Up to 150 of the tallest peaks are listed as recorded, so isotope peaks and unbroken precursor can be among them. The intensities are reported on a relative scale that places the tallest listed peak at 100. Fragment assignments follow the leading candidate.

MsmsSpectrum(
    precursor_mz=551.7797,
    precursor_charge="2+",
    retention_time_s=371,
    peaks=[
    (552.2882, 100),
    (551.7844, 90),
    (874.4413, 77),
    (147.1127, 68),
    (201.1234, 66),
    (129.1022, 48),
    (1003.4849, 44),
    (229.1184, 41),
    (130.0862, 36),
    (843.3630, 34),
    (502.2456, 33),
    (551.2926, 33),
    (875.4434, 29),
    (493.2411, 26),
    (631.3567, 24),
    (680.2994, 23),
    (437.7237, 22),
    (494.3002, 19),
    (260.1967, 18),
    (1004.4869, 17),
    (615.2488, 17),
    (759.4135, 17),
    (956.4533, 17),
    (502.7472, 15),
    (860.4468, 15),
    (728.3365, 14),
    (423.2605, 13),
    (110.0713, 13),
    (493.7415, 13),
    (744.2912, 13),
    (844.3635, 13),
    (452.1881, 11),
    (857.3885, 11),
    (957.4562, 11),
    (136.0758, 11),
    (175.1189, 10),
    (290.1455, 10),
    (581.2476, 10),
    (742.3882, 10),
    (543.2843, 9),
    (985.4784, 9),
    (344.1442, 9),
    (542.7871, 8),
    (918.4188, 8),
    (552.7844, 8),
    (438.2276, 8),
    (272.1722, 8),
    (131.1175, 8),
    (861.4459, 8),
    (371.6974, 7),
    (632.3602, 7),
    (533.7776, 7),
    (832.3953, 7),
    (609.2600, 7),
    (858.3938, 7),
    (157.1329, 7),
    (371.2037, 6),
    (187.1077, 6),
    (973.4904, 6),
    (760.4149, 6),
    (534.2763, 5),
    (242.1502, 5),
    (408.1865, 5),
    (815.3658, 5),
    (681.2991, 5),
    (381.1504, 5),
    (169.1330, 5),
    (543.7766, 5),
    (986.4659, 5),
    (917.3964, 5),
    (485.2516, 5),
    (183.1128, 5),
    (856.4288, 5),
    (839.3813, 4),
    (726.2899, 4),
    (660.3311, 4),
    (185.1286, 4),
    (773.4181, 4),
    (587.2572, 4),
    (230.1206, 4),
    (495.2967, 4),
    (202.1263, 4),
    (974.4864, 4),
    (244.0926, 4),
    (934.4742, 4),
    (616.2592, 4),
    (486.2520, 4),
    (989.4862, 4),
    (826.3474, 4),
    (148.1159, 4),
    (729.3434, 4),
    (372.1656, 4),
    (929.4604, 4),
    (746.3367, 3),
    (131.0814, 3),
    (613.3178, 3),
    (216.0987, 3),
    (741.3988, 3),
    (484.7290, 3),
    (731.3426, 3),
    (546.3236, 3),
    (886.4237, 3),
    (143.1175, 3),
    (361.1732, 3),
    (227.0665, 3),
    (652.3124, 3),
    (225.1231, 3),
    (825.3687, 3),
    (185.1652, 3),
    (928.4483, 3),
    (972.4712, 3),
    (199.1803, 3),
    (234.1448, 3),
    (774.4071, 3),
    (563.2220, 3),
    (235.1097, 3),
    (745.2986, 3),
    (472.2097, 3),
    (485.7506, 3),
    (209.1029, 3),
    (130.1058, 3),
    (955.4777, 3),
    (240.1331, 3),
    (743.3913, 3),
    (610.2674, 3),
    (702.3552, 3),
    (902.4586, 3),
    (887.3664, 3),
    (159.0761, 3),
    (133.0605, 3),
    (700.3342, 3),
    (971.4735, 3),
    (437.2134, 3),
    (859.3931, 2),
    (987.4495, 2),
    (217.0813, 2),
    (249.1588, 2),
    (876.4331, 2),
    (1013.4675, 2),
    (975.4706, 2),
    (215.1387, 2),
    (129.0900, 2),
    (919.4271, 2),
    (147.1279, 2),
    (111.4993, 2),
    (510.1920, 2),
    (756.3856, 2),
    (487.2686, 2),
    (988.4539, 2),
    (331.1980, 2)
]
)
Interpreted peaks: 110.0713 (immonium H); 129.1022 (y1-18); 130.0862 (y1-17); 130.1058 (y1-18 iso1); 136.0758 (immonium Y); 147.1127 (y1); 148.1159 (y1 iso1); 201.1234 (a2); 202.1263 (a2 iso1); 209.1029 (internal HA); 216.0987 (internal DQ-28); 229.1184 (b2); 230.1206 (b2 iso1); 235.1097 (internal AY); 244.0926 (internal DQ); 260.1967 (y2); 344.1442 (b3); 371.6974 (y6-17^2+); 372.1656 (internal HAY); 381.1504 (internal DQH); 423.2605 (y3); 437.7237 (y7^2+); 438.2276 (y7^2+ iso1); 452.1881 (internal DQHA); 485.2516 (internal HAYI); 493.2411 (y8-18^2+); 493.7415 (y8-18^2+ iso1); 494.3002 (y4); 502.2456 (y8^2+); 502.7472 (y8^2+ iso1); 510.1920 (internal EDQH); 609.2600 (b5); 610.2674 (b5 iso1); 631.3567 (y5); 632.3602 (y5 iso1); 680.2994 (b6); 681.2991 (b6 iso1); 742.3882 (y6-17); 743.3913 (y6-17 iso1); 759.4135 (y6); 760.4149 (y6 iso1); 815.3658 (a7); 843.3630 (b7); 844.3635 (b7 iso1); 856.4288 (y7-18); 874.4413 (y7); 875.4434 (y7 iso1); 928.4483 (a8); 956.4533 (b8); 957.4562 (b8 iso1); 985.4784 (y8-18); 986.4659 (y8-17); 1003.4849 (y8); 1004.4869 (y8 iso1)
Putative IDs:
- VEDQHAYIK | high, 99%
Monoisotopic mass: 1101.5455 Da
Error: -0.6 ppm
Share of listed intensity explained: 58%
Cleavages seen: 8 of 8
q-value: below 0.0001
Stretches of unproven order: none

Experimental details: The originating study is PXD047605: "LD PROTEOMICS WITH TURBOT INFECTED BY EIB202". The sample originates from Scophthalmus maximus. Enzyme used for proteolysis: trypsin. Spectra from Q Exactive HF, fragmentation method HCD.